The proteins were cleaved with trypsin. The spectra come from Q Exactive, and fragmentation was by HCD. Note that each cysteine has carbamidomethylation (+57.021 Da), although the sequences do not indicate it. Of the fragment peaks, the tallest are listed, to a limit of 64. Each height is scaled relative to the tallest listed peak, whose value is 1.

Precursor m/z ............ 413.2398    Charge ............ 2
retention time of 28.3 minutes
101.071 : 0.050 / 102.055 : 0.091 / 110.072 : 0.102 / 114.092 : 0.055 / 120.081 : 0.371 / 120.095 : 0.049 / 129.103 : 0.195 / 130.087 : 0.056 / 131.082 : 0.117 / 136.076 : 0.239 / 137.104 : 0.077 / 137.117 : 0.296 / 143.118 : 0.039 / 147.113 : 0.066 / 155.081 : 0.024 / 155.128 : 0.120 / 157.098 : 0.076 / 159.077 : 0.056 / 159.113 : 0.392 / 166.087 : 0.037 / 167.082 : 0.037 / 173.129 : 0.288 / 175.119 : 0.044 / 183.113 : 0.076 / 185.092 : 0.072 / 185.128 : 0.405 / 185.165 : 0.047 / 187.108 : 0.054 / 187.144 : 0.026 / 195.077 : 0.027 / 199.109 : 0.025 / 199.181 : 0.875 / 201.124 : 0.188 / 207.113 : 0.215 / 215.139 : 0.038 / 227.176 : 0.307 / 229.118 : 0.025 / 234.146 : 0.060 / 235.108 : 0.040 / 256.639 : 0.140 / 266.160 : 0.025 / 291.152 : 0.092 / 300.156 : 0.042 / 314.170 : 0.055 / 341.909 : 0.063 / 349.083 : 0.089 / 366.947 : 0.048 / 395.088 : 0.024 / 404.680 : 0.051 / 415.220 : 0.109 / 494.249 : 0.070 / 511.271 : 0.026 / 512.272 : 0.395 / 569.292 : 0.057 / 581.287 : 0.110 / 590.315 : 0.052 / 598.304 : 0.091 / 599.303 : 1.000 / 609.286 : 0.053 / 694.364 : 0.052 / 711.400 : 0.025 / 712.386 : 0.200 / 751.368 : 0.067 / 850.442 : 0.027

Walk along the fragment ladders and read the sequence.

Converting the precursor at m/z 413.2398 (2+) to neutral mass gives 824.465 Da.

y ladder from the C-terminus, baseline water + proton = 19.018:
y1 185.128: +166.110 = R(+10.01)
y2 314.170: +129.042 = E
y3 415.220: +101.050 = T
y4 512.272: +97.052 = P
y5 599.303: +87.031 = S
y6 712.386: +113.083 = L/I
From the last y ion to the whole peptide (MH+): 113.09 = L/I

Match: LLSPTER[+10.0083], calculated mass 824.463 Da. Telling L from I takes more than these masses.

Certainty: very strong
Fragment annotation: 185.128 (y_1); 314.170 (y_2); 415.220 (y_3); 512.272 (y_4); 256.639 (y_4++); 599.303 (y_5); 300.156 (y_5++); 712.386 (y_6); 227.176 (b_2); 581.287 (y_5-H2O); 291.152 (y_5-H2O++); 199.181 (a_2); 157.098 (internal SP-CO); 167.082 (internal SP-H2O); 173.129 (internal LS-CO); 183.113 (internal LS-H2O); 185.092 (internal SP); 199.109 (internal PT); 201.124 (internal LS); 102.055 (imm(E))